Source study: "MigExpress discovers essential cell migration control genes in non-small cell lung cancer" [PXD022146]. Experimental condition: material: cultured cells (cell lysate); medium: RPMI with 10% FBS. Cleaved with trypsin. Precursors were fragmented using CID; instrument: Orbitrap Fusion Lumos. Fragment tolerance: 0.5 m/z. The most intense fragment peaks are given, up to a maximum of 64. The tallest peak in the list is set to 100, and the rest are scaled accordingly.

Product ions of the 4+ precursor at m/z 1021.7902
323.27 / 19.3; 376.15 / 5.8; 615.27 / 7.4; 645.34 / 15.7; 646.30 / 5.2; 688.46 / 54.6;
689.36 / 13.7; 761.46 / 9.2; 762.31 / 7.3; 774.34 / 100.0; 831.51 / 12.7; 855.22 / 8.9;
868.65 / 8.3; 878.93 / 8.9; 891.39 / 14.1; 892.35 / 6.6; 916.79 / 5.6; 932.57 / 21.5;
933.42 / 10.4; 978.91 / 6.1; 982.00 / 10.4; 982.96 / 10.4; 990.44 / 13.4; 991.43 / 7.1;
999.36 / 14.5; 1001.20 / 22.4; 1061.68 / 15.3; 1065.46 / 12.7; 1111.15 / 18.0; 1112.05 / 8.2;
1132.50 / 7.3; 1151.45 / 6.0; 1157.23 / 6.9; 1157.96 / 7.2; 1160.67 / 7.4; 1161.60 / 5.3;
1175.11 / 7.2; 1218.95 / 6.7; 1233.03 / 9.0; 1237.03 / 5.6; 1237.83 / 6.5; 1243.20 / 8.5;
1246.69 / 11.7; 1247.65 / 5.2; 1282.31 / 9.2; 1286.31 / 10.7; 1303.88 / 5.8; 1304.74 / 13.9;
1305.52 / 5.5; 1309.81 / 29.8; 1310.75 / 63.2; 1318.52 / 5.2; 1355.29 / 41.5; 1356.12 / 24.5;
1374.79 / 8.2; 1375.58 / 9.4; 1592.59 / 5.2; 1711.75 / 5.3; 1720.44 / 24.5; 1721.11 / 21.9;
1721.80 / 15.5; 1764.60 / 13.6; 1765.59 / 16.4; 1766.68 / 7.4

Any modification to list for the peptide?
Yes; a TMT 6/10/11-plex tag on the N-terminus, carbamidomethylation on C9, a TMT 6/10/11-plex tag on K16, carbamidomethylation on C27 and a TMT 6/10/11-plex tag on K33.

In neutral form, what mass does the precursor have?
The neutral mass is 4083.132 Da, from (m/z − 1.00728) × 4.

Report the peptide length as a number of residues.
Residues: 33.

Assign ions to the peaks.
376.15 y1 +K[TMT6plex] | 645.34 y3 +LR | 323.27 y3^2 | 1375.58 y10 | 688.46 y10^2 | 868.65 y14^2 | 932.57 y16^2 +GA | 982.00 y17^2 +V | 1160.67 y18^2 +K[TMT6plex] | 774.34 y18^3 | 1246.69 y20^2 +GD | 831.51 y20^3 | 1282.31 y21^2 +A | 855.22 y21^3 | 878.93 y22^3 +A | 916.79 y23^3 +N | 978.91 y24^3 +W | 1065.46 y26^3 +VC[Carbamidomethyl] | 1157.23 y28^3 +FE | 1233.03 y31^3 +GGI | 615.27 b5 | 891.39 b7 +FE | 990.44 b8 +V | 761.46 b12^2 | 1592.59 b13 +A | 1764.60 b15 +GD | 1061.68 b16^2 +K[TMT6plex] | 1111.15 b17^2 +V | 1175.11 b19^2 +GA | 1218.95 b20^2 +S | 1355.29 b23^2 +ASD | 1720.44 b30^2 | 1237.03 b32^3 +LR | 1237.83 y20-H2O^2 | 1374.79 y23^2 or b24-H2O^2 | 646.30 y3+i | 892.35 b7+i | 991.43 b8+i | 1765.59 b15+i

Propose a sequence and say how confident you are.
[TMT6plex]-GTGGIFEVC[Carbamidomethyl]WNAAGDK[TMT6plex]VGASASDGSVC[Carbamidomethyl]VLDLRK[TMT6plex] (0.99)

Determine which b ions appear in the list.
b5, b7, b8, b12, b13, b15, b16, b17, b19, b20, b23, b30 and b32.

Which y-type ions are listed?
y1, y3, y10, y14, y16, y17, y18, y20, y21, y22, y23, y24, y26, y28 and y31.

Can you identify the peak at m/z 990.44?
The ion observed at m/z 990.44 is b8. It represents the first 8 residues (GTGGIFEV), charge 1+.

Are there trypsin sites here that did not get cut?
n = 2; after K16 and R32.